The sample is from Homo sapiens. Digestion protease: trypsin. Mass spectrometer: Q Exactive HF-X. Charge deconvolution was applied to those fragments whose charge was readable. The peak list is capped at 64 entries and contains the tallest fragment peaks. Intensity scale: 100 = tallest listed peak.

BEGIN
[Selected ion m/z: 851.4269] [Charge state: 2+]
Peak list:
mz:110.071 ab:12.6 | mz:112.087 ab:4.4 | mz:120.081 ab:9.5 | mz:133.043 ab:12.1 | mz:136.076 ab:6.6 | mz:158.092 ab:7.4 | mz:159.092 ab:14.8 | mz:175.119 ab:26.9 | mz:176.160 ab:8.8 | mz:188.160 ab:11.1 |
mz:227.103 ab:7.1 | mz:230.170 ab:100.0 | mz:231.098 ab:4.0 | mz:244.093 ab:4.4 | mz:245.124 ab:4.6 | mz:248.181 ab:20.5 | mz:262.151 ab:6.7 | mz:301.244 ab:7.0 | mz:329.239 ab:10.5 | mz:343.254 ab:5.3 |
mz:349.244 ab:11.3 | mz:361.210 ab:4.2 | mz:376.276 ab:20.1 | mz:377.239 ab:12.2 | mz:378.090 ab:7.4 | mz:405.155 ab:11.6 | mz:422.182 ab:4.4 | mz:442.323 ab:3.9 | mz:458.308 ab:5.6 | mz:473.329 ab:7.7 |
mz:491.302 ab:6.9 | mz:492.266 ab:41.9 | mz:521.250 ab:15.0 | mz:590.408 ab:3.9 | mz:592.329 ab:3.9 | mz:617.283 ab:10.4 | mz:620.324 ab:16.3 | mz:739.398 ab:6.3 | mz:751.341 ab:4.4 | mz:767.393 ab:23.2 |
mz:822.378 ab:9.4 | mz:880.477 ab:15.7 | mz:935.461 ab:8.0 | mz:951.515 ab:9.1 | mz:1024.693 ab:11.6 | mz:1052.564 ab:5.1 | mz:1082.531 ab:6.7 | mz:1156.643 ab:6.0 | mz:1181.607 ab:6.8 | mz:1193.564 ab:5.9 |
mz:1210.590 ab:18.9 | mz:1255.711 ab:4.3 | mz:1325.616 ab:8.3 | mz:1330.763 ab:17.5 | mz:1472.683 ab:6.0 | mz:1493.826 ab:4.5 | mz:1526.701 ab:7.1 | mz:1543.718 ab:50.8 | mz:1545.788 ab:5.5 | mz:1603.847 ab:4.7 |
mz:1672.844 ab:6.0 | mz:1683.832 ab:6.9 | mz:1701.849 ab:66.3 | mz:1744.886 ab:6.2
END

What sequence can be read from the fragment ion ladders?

The 2+ precursor ion, m/z 851.4269, has neutral mass 1700.839 Da.

y ladder (C-terminus first), start = water + proton (19.018):
y1 175.119: +156.101 = R
y2 262.151: +87.032 = S
y3 422.182: +160.031 = C(+57.02)
y4 521.250: +99.068 = V
y6 751.341: +230.091 = a gap that may be E + T, or M + V (this step gives no order)
y7 822.378: +71.037 = A
y8 935.461: +113.083 = L/I
y9 1082.531: +147.070 = F
y10 1210.590: +128.059 = Q
y11 1325.616: +115.026 = D
Last y -> MH+ (whole peptide): 376.23 = F with the terminal +229.16

b ions: N-terminus first, starting mass one proton (1.007):
b1 377.239: +376.232 = F with the terminal +229.16
b2 492.266: +115.027 = D
b3 620.324: +128.058 = Q
b4 767.393: +147.069 = F
b5 880.477: +113.084 = L/I
b6 951.515: +71.038 = A
b7 1052.564: +101.049 = T
b8 1181.607: +129.043 = E

The matching peptide is [TMT6plex]-FDQFLATEVC[Carbamidomethyl]SR; 1700.839 Da is its calculated mass. The masses do not tell L from I, so that choice is not read from the ladders.

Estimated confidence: very strong
Peak annotations:
175.12,y1 +R
262.15,y2 +S
422.18,y3 +C[Carbamidomethyl]
521.25,y4 +V
751.34,y6 +TE
822.38,y7 +A
935.46,y8 +L
1082.53,y9 +F
1210.59,y10 +Q
1325.62,y11 +D
377.24,b1 +[TMT6plex]-F
492.27,b2 +D
620.32,b3 +Q
767.39,b4 +F
880.48,b5 +L
951.52,b6 +A
1052.56,b7 +T
1181.61,b8 +E
158.09,y1-NH3
245.12,y2-NH3
405.16,y3-NH3
1193.56,y10-NH3
349.24,a1
592.33,a3
739.40,a4
1701.85,prec
112.09,R-NH3 immonium
120.08,F immonium
133.04,C(cam) immonium
230.17,tag ion